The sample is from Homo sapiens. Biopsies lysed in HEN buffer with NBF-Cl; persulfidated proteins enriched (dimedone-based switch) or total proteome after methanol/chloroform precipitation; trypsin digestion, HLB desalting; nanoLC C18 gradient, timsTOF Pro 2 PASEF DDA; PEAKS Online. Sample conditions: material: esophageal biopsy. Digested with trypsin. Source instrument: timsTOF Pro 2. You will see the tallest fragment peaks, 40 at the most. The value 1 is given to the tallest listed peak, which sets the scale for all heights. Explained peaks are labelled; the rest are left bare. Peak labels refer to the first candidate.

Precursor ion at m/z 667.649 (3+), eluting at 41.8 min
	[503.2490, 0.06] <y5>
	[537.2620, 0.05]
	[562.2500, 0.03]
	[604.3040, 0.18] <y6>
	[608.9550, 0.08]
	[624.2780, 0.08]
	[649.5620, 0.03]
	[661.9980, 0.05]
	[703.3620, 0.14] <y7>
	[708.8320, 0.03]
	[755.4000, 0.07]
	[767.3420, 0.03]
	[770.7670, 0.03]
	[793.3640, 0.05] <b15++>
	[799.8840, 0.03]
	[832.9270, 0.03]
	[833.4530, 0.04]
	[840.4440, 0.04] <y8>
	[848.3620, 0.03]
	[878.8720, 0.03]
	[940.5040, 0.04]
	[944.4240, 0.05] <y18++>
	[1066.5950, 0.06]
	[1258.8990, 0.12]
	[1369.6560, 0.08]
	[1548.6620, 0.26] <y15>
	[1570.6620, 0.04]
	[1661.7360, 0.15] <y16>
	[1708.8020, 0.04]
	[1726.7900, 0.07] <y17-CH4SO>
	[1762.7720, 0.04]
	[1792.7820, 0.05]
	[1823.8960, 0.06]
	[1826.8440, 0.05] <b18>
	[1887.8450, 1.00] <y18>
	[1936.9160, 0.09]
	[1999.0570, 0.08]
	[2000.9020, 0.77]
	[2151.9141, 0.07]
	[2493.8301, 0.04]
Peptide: IPEINSSDM[Oxidation]SAHVTSPSGR
Estimated probability: 0.99
Mods: oxidation on M9
Chemical formula: C81H133N25O32S
Bond coverage: 9 of 18
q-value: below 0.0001
Source protein: Filamin-B (FLNB, O75369)
Residues: 2121-2139
Residues the ladder does not order: P2-E3, N5-A11, P16-G18